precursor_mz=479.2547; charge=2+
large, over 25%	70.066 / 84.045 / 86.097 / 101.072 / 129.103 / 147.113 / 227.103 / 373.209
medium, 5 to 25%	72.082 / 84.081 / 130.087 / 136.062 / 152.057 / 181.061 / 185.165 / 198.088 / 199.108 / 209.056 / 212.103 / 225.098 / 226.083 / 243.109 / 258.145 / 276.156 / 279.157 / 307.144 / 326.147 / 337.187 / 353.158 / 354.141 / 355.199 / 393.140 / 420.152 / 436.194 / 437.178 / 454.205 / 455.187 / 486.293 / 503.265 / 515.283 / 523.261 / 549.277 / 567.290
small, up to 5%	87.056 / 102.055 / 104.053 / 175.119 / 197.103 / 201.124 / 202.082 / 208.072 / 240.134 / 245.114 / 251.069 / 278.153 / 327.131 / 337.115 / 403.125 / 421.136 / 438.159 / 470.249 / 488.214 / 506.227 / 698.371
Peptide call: QNQTIPEK
Conf.: 0.99
Theoretical neutral mass: 956.4927 Da
Explained intensity: 69%
Bonds covered: 5 of 7
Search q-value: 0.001
Measured neutral mass: 956.495 Da
Termini: one end was not made by the enzyme
Order not fixed by the main ion series: Q1-N2, Q3-T4
Fragment matches:
mz,ion
70.07,imm P
84.05,imm E-H2O
84.08,imm K-NH3
86.10,imm L/I
87.06,imm N
101.07,a1
102.06,imm E
129.10,y1-H2O
130.09,y1-NH3
147.11,y1
199.11,internal-PE-CO
225.10,b2-H2O
226.08,b2-NH3
227.10,internal-PE
243.11,b2
258.15,y2-H2O
276.16,y2
353.16,b3-H2O
354.14,b3-NH3
355.20,y3-H2O
373.21,y3
454.21,b4-H2O
455.19,b4-NH3
470.25,p-H2O++
486.29,y4
567.29,b5-H2O
698.37,y6-NH3

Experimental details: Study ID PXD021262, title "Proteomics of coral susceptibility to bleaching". Sample conditions: organism: Montipora capitata; material: coral tissue and skeletal matrix. Cleaved with trypsin. Spectra from Q Exactive, fragmentation method HCD.